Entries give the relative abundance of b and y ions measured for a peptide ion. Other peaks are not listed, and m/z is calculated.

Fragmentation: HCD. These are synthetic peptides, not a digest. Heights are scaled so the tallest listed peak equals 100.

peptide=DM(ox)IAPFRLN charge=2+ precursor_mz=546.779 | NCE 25
133.061	9	y1
246.145	2	y2
263.070	63	b2
323.687	2	y5^2
376.154	45	b3
402.246	2	y3
424.210	2	b7^2
447.191	27	b4
480.752	2	b8^2
489.266	2	y8^2
549.314	2	y4
646.367	100	y5
717.404	53	y6
830.488	32	y7
847.413	4	b7
960.497	2	b8

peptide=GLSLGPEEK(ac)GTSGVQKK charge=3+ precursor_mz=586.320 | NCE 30
147.113	5	y1
171.113	13	b2
258.145	12	b3
275.208	3	y2
403.266	2	y3
487.785	1	y9^2
552.306	3	y10^2
559.356	2	y5
616.828	2	y11^2
646.388	4	y6
665.354	38	y12^2
693.865	100	y13^2
747.436	3	y7
750.407	19	y14^2
793.923	52	y15^2
804.457	13	y8
974.563	6	y9
1103.605	4	y10
1232.648	2	y11

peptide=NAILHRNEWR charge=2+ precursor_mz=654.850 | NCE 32
175.119	50	y1
186.087	29	b2
299.171	29	b3
361.198	100	y2
505.768	7	y7^2
604.284	14	y4
948.501	64	b8
1134.580	14	b9

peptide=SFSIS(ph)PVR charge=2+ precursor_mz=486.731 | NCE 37
175.119	100	y1
235.108	53	b2
322.140	17	b3
371.240	88	y3
538.238	16	y4
738.355	26	y6

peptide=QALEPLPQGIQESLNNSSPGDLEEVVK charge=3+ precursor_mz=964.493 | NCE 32
147.113	15	y1
173.128	4	y3^2
200.103	14	b2
246.181	12	y2
313.187	27	b3
345.250	5	y3
442.230	35	b4
474.292	12	y4
493.264	31	y9^2
539.282	5	b5
603.335	11	y5
637.317	5	y12^2
652.366	43	b6
716.419	17	y6
831.446	8	y7
877.478	9	b8
888.467	15	y8
934.499	8	b9
985.520	100	y9
1047.583	17	b10
1072.552	41	y10
1120.556	13	y21^2
1159.584	28	y11
1175.642	4	b11
1273.627	13	y12
1387.670	23	y13
1587.786	7	y15

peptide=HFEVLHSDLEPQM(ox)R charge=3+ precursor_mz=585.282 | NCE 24
274.136	25	y4^2
285.135	32	b2
382.198	66	b6^2
425.714	43	b7^2
483.227	80	b8^2
513.246	9	b4
539.769	41	b9^2
547.266	100	y4
564.759	18	y9^2
604.291	93	b10^2
626.330	39	b5
670.835	14	y11^2
676.308	25	y5
735.356	48	y12^2
789.392	25	y6
808.891	91	y13^2
904.419	34	y7
991.451	57	y8